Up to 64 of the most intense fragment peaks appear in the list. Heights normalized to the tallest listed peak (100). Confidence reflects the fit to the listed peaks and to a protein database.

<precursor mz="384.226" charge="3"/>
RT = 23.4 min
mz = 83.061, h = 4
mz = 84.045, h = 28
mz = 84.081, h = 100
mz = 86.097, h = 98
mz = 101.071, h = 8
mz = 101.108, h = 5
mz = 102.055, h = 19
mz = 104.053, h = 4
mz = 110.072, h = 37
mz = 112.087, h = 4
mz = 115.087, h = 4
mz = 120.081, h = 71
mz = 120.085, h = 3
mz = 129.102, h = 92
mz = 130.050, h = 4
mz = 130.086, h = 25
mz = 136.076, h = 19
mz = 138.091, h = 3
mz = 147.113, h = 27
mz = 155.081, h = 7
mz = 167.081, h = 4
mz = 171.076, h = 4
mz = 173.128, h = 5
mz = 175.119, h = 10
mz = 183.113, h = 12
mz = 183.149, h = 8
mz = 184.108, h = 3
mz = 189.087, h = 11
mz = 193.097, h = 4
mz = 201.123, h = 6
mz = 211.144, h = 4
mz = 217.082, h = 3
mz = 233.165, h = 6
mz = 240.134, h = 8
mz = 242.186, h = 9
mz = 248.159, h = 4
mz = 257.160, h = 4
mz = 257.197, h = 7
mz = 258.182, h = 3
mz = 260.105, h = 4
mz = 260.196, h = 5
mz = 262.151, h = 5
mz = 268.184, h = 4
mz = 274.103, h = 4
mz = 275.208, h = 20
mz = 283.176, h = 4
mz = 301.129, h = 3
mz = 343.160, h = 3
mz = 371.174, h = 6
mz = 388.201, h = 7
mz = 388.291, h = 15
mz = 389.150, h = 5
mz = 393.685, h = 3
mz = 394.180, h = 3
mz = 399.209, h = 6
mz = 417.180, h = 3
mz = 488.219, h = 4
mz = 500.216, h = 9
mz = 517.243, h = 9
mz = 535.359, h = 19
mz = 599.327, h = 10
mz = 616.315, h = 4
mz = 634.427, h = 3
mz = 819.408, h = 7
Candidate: KQMEVFIKK (near certain)
Modified residues: none | Chemical formula: C53H91N13O13S | Monoisotopic mass: 1149.6580 Da | Share of listed intensity explained: 73% | Cleavages seen: 7 of 8 | Precursor neutral mass: 1149.656 Da
Ions assigned:
ion	m/z
Imm-E-H2O	84.045
Imm-K-NH3	84.081
Imm-L/I	86.097
Imm-Q	101.071
a1	101.108
Imm-E	102.055
Imm-M	104.053
b2-H2O++	120.081
y1-H2O	129.102
y1-NH3	130.086
y1	147.113
b2-NH3	240.134
internal-IK	242.186
b2	257.160
y2-H2O	257.197
y2-NH3	258.182
internal-QM	260.105
y4++	268.184
y2	275.208
b3-NH3	371.174
b3	388.201
y3	388.291
internal-QME	389.150
internal-QMEV	488.219
b4-NH3	500.216
b4	517.243
y4	535.359
b5	616.315
y5	634.427

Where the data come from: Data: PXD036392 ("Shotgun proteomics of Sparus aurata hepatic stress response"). The analysed material came from Sparus aurata. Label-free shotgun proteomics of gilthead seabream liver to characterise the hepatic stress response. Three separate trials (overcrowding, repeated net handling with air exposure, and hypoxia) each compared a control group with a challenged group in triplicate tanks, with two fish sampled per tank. Liver proteins extracted in urea/thiourea/CHAPS, cleaned up, SP3 digestion with Trypsin/LysC; 500 ng peptides on nanoLC (50 cm C18 EASY-Spray) coupled to Q Exactive, positive-mode DDA top-10 HCD, label-free. Recorded for this sample: material: liver; trial: hypoxia; time: 48 h. The peptides result from digestion with trypsin. Measurements were performed with Q Exactive as the instrument.